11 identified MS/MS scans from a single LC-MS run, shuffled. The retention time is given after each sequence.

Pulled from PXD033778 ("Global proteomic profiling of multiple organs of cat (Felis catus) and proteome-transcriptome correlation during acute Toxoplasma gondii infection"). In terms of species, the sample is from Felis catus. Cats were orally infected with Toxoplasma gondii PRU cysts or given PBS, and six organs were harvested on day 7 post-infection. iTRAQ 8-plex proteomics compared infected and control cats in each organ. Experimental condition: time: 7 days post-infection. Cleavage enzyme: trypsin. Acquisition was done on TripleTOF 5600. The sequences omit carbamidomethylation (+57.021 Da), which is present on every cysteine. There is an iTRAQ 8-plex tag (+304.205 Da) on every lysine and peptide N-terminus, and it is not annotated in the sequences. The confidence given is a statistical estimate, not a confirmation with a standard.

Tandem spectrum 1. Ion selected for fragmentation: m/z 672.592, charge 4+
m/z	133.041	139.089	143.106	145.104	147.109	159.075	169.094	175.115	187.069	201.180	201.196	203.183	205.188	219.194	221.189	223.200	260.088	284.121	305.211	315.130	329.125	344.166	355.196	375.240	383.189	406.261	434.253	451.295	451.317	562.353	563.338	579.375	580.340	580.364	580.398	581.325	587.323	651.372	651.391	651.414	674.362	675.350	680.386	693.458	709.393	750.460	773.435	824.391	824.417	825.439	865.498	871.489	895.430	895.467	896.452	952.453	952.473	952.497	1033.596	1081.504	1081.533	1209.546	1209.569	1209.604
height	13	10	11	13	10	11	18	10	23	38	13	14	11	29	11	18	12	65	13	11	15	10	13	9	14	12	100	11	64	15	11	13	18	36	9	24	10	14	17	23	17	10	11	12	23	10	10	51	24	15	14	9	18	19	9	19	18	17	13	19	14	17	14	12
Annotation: {"y1": 451.317, "y2": 580.364, "y3": 651.391, "y4": 750.460, "y5": 865.498, "y7": 1033.596, "b1": 434.253, "b2": 581.325, "b3": 709.393, "b4": 824.417, "b5": 895.430, "b6": 952.473, "b7": 1081.504, "b8": 1209.569, "y2-H2O": 562.353, "y2-NH3": 563.338, "a1": 406.261, "precursor+++": 896.452, "int(QDA)": 315.130, "cleaved tag": 305.211}
Top candidate: EFQDAGEQVVSCPADVAEK
Confidence: confident, 99%
Close rivals: none
Recorded at 31.4 min

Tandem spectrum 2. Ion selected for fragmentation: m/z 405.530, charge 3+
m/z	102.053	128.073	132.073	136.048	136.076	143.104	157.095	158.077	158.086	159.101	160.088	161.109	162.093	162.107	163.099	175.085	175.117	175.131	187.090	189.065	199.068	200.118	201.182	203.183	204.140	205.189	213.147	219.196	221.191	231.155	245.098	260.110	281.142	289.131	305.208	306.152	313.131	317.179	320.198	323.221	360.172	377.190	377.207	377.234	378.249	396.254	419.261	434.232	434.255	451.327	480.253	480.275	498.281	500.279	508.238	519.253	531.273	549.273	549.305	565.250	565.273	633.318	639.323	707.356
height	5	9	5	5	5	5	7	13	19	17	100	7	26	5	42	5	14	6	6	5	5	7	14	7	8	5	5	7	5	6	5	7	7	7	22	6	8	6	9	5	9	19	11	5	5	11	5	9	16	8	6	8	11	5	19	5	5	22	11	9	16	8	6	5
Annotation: {"y1": 175.117, "y2": 306.152, "y3": 377.190, "y4": 508.238, "y5": 565.250, "b1": 434.255, "b2": 549.273, "b4": 707.356, "y2-NH3": 289.131, "y3-NH3": 360.172, "b2-H2O": 531.273, "imm(E)": 102.053, "cleaved tag": 305.208}
Top candidate: EDTGMAMR
Confidence: confident, 99%
Close rivals: none
Recorded at 17.5 min

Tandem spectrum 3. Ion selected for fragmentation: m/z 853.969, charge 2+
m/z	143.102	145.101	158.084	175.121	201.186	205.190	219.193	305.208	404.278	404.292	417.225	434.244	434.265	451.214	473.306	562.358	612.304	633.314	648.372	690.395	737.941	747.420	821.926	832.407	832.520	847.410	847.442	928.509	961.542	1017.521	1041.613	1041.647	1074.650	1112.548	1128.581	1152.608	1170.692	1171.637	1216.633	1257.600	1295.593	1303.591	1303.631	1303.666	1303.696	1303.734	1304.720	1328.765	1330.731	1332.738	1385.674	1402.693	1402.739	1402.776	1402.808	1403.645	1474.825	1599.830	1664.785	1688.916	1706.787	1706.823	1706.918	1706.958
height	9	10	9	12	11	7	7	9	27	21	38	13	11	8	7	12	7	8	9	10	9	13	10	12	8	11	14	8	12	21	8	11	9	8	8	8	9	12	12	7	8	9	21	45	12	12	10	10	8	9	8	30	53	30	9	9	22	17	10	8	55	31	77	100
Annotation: {"y1": 175.121, "y3": 417.225, "y7": 847.442, "y9": 1017.521, "y11": 1216.633, "y12": 1303.666, "b1": 404.278, "b3": 562.358, "b5": 747.420, "b8": 1074.650, "y10-NH3": 1128.581, "b2-H2O": 473.306}
Top candidate: VSAQGITLTDNQR
Confidence: confident, 99%
Close rivals: none
Recorded at 25.4 min

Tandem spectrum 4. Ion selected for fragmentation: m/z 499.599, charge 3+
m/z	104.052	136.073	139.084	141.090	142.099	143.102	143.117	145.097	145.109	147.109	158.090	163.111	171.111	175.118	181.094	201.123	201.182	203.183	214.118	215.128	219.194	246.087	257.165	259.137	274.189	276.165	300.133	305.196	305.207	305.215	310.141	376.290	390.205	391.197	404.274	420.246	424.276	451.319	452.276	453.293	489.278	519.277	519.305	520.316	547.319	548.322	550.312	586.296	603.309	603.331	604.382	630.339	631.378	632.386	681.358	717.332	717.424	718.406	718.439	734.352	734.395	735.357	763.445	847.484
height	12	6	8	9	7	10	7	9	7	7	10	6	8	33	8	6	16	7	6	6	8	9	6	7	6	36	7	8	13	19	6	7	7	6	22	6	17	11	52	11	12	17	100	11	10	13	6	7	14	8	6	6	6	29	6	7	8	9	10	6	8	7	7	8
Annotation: {"y1": 175.118, "y2": 276.165, "y3": 390.205, "y4": 489.278, "y5": 603.331, "y6": 734.352, "b1": 404.274, "b2": 519.305, "b3": 632.386, "b4": 763.445, "y1-NH3": 158.090, "y2-NH3": 259.137, "y5-NH3": 586.296, "y6-NH3": 717.332, "a1": 376.290, "a3": 604.382, "int(NV)": 214.118, "int(MN)": 246.087, "imm(M)": 104.052}
Top candidate: VDLMMNVNTR
Confidence: confident, 99%
Close rivals: none
Recorded at 34.5 min

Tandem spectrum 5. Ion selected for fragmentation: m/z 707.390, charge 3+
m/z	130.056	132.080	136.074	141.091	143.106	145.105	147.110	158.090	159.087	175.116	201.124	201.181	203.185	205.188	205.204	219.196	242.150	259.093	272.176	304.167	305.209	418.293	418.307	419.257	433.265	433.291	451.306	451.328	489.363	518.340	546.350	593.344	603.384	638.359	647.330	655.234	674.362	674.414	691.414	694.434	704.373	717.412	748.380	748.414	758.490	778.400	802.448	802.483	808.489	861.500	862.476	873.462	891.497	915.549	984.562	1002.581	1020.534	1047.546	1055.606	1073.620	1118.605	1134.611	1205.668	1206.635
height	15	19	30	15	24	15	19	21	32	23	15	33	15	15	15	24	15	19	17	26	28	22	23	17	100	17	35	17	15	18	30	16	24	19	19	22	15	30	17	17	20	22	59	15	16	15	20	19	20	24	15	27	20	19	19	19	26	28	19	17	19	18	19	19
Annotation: {"y1": 175.116, "y2": 304.167, "y5": 647.330, "y6": 748.380, "y8": 1047.546, "y9": 1118.605, "b1": 433.265, "b2": 546.350, "b3": 674.414, "b4": 802.483, "b5": 915.549, "b6": 1002.581, "b7": 1073.620, "y1-NH3": 158.090, "b6-H2O": 984.562, "b7-H2O": 1055.606, "cleaved tag": 305.209}
Top candidate: QLQQLSAWLTLTEER
Confidence: confident, 99%
Close rivals: none
Recorded at 51.4 min

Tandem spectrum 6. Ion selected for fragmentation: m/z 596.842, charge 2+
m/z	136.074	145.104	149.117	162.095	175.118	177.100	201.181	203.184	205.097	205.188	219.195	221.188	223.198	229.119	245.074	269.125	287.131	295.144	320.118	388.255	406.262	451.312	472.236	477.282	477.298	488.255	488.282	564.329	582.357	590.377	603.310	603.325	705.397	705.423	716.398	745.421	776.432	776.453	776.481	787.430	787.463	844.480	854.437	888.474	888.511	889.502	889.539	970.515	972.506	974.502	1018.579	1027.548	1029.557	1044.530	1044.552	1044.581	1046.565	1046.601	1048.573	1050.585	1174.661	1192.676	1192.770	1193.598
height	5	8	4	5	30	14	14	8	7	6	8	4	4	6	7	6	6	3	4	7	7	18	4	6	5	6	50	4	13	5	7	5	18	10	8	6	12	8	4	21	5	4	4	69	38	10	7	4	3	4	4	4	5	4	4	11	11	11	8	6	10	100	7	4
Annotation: {"y1": 175.118, "y4": 488.282, "y5": 603.310, "y6": 716.398, "y7": 787.430, "b1": 406.262, "b2": 477.298, "b3": 590.377, "b4": 705.397, "b5": 776.453, "b6": 889.539, "b7": 1018.579, "y2-NH3": 287.131}
Top candidate: TALDAIER
Confidence: confident, 99%
Close rivals: none
Recorded at 25.5 min

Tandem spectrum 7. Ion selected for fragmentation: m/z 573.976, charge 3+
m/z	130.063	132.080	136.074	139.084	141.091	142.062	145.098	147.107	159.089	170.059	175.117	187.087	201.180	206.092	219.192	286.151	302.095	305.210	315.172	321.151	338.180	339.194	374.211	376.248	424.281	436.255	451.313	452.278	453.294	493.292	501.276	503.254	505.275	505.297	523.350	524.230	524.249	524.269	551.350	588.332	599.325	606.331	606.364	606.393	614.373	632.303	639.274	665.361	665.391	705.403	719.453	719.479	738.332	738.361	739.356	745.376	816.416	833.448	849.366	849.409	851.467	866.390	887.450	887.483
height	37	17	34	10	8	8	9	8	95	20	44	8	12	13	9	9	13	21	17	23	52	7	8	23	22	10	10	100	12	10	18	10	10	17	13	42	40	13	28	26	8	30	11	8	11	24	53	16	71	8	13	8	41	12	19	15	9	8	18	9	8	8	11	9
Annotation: {"y1": 175.117, "y3": 374.211, "y4": 503.254, "y5": 632.303, "y6": 745.376, "y7": 816.416, "y8": 887.450, "b1": 376.248, "b2": 505.297, "b3": 606.331, "b4": 705.403, "b5": 833.448, "y2-NH3": 286.151, "b3-H2O": 588.332, "b6-NH3": 887.483, "cleaved tag": 305.210}
Top candidate: AETVQAALEEAQR
Confidence: confident, 99%
Close rivals: none
Recorded at 36.5 min

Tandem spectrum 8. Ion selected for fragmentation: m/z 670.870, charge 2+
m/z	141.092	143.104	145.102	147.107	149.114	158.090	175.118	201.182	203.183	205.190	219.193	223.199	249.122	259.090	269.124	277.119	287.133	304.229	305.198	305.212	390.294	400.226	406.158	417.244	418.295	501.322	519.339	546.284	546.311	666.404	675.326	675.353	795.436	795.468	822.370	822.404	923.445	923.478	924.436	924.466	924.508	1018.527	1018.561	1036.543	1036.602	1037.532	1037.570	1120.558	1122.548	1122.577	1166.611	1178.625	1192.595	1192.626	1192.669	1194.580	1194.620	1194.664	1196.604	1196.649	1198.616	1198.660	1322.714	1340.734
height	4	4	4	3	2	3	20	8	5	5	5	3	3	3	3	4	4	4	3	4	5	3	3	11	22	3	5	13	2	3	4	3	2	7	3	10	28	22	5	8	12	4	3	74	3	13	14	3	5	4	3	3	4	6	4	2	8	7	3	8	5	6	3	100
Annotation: {"y1": 175.118, "y3": 417.244, "y4": 546.284, "y5": 675.326, "y6": 822.404, "y7": 923.445, "b1": 418.295, "b2": 519.339, "b3": 666.404, "b4": 795.468, "b5": 924.508, "b6": 1037.570, "b7": 1166.611, "y1-NH3": 158.090, "y2-NH3": 287.133, "y3-NH3": 400.226, "b2-H2O": 501.322, "a1": 390.294, "precursor": 1340.734, "int(FEE)": 406.158, "cleaved tag": 305.212}
Top candidate: LTFEELER
Confidence: confident, 99%
Close rivals: none
Recorded at 33.9 min

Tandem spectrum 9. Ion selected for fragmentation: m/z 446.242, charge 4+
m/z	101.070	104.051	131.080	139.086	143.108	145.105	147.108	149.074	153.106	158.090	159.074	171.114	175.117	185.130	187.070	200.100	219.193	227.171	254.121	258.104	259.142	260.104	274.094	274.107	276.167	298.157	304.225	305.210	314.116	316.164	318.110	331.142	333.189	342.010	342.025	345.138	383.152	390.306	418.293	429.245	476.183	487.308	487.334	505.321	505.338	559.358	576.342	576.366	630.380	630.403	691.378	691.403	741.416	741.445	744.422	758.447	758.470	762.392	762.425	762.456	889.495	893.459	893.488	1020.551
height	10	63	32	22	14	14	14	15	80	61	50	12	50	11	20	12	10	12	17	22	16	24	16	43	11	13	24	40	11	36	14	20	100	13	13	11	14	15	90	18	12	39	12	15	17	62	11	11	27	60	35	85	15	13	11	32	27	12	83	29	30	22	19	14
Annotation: {"y1": 175.117, "y2": 276.167, "y3": 333.189, "y5": 559.358, "y6": 630.403, "y7": 758.447, "y8": 889.495, "y9": 1020.551, "b1": 418.293, "b2": 505.321, "b3": 576.366, "b4": 691.403, "b5": 762.425, "b6": 893.459, "y1-NH3": 158.090, "y2-NH3": 259.142, "y3-NH3": 316.164, "y4-NH3": 429.245, "y7-NH3": 741.416, "b5-H2O": 744.422, "a1": 390.306, "int(LG)": 171.114, "int(AL)": 185.130, "int(AD)": 187.070, "int(DAM)": 318.110, "int(MQA)": 331.142, "int(SADA)": 345.138, "imm(Q)": 101.070, "imm(M)": 104.051}
Top candidate: ISADAMMQALLGTR
Confidence: confident, 99%
Close rivals: none
Recorded at 50.2 min

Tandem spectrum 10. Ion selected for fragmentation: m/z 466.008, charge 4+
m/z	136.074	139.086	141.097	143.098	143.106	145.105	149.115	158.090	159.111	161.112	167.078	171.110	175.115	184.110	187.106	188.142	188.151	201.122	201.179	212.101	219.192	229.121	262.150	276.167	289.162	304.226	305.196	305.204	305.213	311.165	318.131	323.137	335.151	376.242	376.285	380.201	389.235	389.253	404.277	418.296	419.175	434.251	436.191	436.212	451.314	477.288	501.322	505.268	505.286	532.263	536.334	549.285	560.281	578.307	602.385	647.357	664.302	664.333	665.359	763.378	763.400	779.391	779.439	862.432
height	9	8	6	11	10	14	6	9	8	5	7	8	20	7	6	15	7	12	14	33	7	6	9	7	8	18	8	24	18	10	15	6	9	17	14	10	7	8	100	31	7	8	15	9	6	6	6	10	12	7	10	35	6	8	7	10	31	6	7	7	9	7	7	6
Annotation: {"y2": 335.151, "y3": 436.191, "y4": 549.285, "y5": 664.302, "y6": 763.378, "y7": 862.432, "b1": 404.277, "b3": 602.385, "y1-NH3": 158.090, "y3-NH3": 419.175, "y4-NH3": 532.263, "a1": 376.285, "cleaved tag": 305.213}
Top candidate: VPTPNVSVVDLTCR
Confidence: confident, 99%
Close rivals: none
Recorded at 34.8 min

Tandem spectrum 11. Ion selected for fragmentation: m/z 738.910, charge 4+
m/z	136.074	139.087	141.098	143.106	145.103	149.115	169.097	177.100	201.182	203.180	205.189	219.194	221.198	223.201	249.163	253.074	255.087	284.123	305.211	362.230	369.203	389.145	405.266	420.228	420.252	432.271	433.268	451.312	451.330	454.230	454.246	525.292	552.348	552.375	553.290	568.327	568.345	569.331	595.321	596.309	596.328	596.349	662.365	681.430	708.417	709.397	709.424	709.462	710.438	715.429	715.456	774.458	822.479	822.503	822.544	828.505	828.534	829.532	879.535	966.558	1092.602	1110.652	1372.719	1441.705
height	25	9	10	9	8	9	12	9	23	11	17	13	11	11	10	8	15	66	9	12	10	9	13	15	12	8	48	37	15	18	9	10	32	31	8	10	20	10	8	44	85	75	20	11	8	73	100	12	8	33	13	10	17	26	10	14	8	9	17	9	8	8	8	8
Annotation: {"y1": 451.312, "y2": 552.375, "y3": 715.429, "y4": 828.505, "b1": 362.230, "b2": 433.268, "b3": 596.328, "b4": 709.424, "b5": 822.503, "b6": 879.535, "b7": 966.558, "b11": 1372.719, "b9-H2O": 1092.602, "b12-H2O": 1441.705, "a3": 568.345, "int(PAD)": 284.123, "int(PADLG)": 454.230, "imm(Y)": 136.074, "cleaved tag": 305.211}
Top candidate: GAYIIGSSGFDSIPADLGVIYTK
Confidence: confident, 99%
Close rivals: none
Recorded at 50.0 min